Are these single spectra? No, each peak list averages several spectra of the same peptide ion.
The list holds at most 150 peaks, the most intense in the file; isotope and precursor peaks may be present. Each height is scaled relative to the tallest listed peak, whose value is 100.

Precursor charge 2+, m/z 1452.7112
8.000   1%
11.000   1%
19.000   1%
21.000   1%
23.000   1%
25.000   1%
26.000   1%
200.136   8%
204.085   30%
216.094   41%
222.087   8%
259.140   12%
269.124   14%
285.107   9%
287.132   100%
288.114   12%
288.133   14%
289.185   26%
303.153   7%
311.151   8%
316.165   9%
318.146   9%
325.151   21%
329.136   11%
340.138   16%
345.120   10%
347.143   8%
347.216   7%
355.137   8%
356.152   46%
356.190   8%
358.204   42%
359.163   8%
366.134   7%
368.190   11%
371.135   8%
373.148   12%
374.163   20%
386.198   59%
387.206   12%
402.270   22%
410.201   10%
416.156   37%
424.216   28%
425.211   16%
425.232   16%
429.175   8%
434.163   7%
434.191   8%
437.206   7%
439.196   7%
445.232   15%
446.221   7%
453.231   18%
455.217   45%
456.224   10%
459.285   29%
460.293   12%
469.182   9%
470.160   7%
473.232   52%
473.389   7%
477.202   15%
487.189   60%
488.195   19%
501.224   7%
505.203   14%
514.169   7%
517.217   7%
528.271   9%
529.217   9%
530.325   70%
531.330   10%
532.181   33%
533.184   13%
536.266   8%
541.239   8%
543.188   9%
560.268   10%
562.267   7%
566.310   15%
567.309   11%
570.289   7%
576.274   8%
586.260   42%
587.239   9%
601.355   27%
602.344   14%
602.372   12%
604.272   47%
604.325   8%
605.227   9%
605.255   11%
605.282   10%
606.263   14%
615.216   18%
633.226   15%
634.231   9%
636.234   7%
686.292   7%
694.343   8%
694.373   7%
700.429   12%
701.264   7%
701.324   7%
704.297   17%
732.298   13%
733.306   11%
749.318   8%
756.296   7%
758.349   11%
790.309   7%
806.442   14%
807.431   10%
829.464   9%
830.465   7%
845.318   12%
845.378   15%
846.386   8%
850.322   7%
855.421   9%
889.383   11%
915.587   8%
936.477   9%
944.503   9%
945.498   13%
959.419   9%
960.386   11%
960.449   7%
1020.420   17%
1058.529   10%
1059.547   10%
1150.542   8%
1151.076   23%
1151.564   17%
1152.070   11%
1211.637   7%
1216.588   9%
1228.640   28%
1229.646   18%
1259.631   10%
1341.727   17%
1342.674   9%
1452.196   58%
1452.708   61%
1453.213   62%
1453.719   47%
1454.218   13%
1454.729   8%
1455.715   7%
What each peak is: 200.136: y2-18, 216.094: b3, 259.140: a4, 269.124: b4-18, 287.132: b4, 288.133: b4+i, 289.185: y3, 318.146: int. VSM, 358.204: a5, 368.190: b5-18, 373.148: int. SMPG, 386.198: b5, 387.206: b5+i, 402.270: y4, 445.232: a6, 455.217: b6-18, 456.224: b6-18+i, 459.285: y5, 460.293: y5+i, 473.232: b6, 530.325: y6, 531.330: y6+i, 532.181: int. PGMMD, 533.184: int. PGMMD+i, 576.274: a7, 586.260: b7-18, 601.355: y7, 604.272: b7, 633.226: int. PGMMDT, 634.231: int. PGMMDT+i, 700.429: y8, 701.324: b8, 758.349: b9, 829.464: y9, 830.465: y9+i, 889.383: b10, 944.503: y10, 1020.420: b11, 1058.529: y11, 1059.547: y11+i, 1151.076: y23^2, 1151.564: y23^2+i, 1152.070: y23^2+2i, 1216.588: y24^2, 1228.640: y13, 1229.646: y13+i, 1341.727: y14, 1452.708: precursor^2, 1453.213: precursor^2+i, 1453.719: precursor^2+2i, 1454.218: precursor^2+3i
Candidates:
* SGAAVSMPGMMDTVLN[Deamidated]LGLNDQ[Deamidated]VAAGLAAK, 95%
Modifications: deamidation on N16 and deamidation on Q22 | Elemental formula: C122H206N32O43S3 | Calculated monoisotopic mass: 2903.4079 Da | Explained intensity: 52%

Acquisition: This one is from Zea mays. Fragmentation mode: CID.